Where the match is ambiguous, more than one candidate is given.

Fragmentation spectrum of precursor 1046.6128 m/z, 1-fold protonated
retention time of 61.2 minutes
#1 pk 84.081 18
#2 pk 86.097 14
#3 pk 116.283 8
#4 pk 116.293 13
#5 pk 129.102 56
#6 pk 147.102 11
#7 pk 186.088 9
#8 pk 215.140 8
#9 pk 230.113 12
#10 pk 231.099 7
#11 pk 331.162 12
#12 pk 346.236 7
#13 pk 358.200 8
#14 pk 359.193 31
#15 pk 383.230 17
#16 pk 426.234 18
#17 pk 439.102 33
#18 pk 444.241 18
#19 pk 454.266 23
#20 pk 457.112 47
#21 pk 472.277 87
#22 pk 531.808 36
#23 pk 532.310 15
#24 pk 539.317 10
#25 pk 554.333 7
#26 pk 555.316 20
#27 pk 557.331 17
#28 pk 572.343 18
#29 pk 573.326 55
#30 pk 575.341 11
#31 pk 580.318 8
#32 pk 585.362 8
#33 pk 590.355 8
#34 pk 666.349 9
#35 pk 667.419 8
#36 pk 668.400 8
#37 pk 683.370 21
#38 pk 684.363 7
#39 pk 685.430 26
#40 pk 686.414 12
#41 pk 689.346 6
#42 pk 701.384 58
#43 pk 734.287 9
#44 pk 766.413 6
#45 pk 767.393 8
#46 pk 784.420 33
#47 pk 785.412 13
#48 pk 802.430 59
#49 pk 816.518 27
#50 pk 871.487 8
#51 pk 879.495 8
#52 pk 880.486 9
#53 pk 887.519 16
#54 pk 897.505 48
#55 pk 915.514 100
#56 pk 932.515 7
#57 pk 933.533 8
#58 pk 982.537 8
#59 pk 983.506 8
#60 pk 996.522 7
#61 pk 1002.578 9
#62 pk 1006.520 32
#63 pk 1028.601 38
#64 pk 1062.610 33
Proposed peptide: TEKITQTLL (99%)
Mass error: +3.4 ppm
Taxon: Homo sapiens
Neutral mass: 1045.606 Da
Residues whose order the peaks leave open: T1-E2
What each peak is:
84.08	imm(K-NH3)
86.10	imm(L/I)
215.14	int. IT
230.11	int. TQ
231.10	b2
331.16	int. TQT
346.24	y3
359.19	b3
454.27	b4-H2O
472.28	b4
555.32	b5-H2O
557.33	y5-H2O
573.33	b5
575.34	y5
683.37	b6-H2O
684.36	b6-NH3
701.38	b6
784.42	b7-H2O
785.41	b7-NH3
802.43	b7
816.52	y7
887.52	a8
897.51	b8-H2O
915.51	b8
1028.60	precursor-H2O

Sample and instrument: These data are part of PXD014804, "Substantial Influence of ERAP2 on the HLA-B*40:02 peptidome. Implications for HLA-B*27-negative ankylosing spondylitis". The sample was obtained from Homo sapiens. Experimental condition: strain: HMy2.C1R transfected with HLA-B*40:02; material: B lymphoblastoid cells; extract: HLA class I-bound peptides (W6/32 immunoaffinity, acid elution). Measurement was carried out with no protease digestion. Instrument: Q Exactive; fragmentation: HCD.